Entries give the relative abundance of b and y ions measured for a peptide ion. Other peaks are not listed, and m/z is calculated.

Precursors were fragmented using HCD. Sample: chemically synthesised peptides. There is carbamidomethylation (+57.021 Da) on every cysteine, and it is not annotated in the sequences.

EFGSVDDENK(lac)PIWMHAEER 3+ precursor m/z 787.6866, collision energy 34
'175.119' '21' <y1>
'277.118' '7' <b2>
'304.162' '13' <y2>
'321.154' '6' <y5^2>
'421.172' '2' <b4>
'433.204' '6' <y3>
'479.714' '4' <y7^2>
'504.241' '14' <y4>
'536.256' '3' <y8^2>
'584.782' '15' <y9^2>
'641.300' '30' <y5>
'684.840' '6' <y10^2>
'772.341' '25' <y6>
'863.896' '2' <y13^2>
'921.410' '4' <y14^2>
'958.420' '36' <y7>
'1042.971' '2' <y17^2>
'1071.504' '9' <y8>
'1168.557' '100' <y9>
'1368.673' '6' <y10>
'1482.716' '2' <y11>

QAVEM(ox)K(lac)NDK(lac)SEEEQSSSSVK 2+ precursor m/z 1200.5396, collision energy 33
'147.113' '24' <y1>
'200.103' '26' <b2>
'246.181' '16' <y2>
'299.171' '34' <b3>
'333.213' '21' <y3>
'420.245' '36' <y4>
'428.214' '12' <b4>
'507.277' '46' <y5>
'575.249' '15' <b5>
'594.309' '72' <y6>
'722.368' '32' <y7>
'851.411' '41' <y8>
'980.453' '50' <y9>
'1109.496' '31' <y10>
'1196.528' '100' <y11>
'1204.551' '6' <b9>
'1396.644' '32' <y12>
'1511.671' '46' <y13>
'1625.714' '56' <y14>
'1825.830' '20' <y15>

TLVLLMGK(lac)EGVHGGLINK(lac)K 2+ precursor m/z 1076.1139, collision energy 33
'147.113' '4' <y1>
'215.139' '85' <b2>
'314.207' '100' <b3>
'347.229' '23' <y2>
'427.292' '48' <b4>
'461.272' '26' <y3>
'540.376' '18' <b5>
'574.356' '11' <y4>
'671.416' '3' <b6>
'687.440' '3' <y5>
'712.399' '2' <y12^2>
'728.438' '1' <b7>
'740.910' '7' <y13^2>
'744.461' '9' <y6>
'801.483' '41' <y7>
'806.430' '10' <y14^2>
'862.972' '10' <y15^2>
'919.514' '5' <y16^2>
'928.554' '2' <b8>
'938.542' '46' <y8>
'969.048' '3' <y17^2>
'1037.610' '5' <y9>
'1094.632' '29' <y10>
'1114.618' '3' <b10>
'1213.686' '1' <b11>
'1223.674' '22' <y11>
'1350.745' '5' <b12>
'1407.766' '3' <b13>
'1423.790' '11' <y12>
'1464.788' '8' <b14>
'1480.812' '54' <y13>
'1577.872' '6' <b15>
'1611.852' '42' <y14>
'1690.956' '4' <b16>
'1724.936' '17' <y15>
'1804.999' '3' <b17>
'1838.020' '8' <y16>
'1937.089' '2' <y17>

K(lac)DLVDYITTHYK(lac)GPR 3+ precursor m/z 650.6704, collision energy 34
'175.119' '27' <y1>
'265.158' '2' <y4^2>
'272.172' '6' <y2>
'316.150' '65' <b2>
'329.193' '22' <y3>
'415.219' '18' <y6^2>
'429.234' '53' <b3>
'465.743' '10' <y7^2>
'516.267' '22' <y8^2>
'528.303' '3' <b4>
'529.309' '24' <y4>
'572.809' '14' <y9^2>
'643.330' '5' <b5>
'654.341' '25' <y10^2>
'692.373' '46' <y5>
'711.854' '22' <y11^2>
'761.388' '19' <y12^2>
'806.393' '7' <b6>
'817.930' '16' <y13^2>
'829.432' '42' <y6>
'875.444' '9' <y14^2>
'930.479' '37' <y7>
'1031.527' '100' <y8>
'1144.611' '25' <y9>
'1307.674' '11' <y10>
'1422.701' '22' <y11>
'1521.770' '4' <y12>

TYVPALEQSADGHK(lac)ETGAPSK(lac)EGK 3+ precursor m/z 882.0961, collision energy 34
'147.113' '8' <y1>
'204.134' '15' <y2>
'265.118' '100' <b2>
'333.177' '9' <y3>
'364.187' '9' <b3>
'533.293' '6' <y4>
'620.325' '6' <y5>
'717.378' '54' <y6>
'735.365' '10' <y13^2>
'788.415' '8' <y7>
'828.397' '4' <y15^2>
'845.436' '15' <y8>
'871.913' '10' <y16^2>
'946.484' '18' <y9>
'1000.464' '14' <y18^2>
'1057.006' '19' <y19^2>
'1075.527' '20' <y10>
'1092.524' '8' <y20^2>
'1141.051' '54' <y21^2>
'1190.585' '8' <y22^2>
'1275.643' '10' <y11>
'1412.702' '7' <y12>
'1469.723' '13' <y13>
'1655.787' '5' <y15>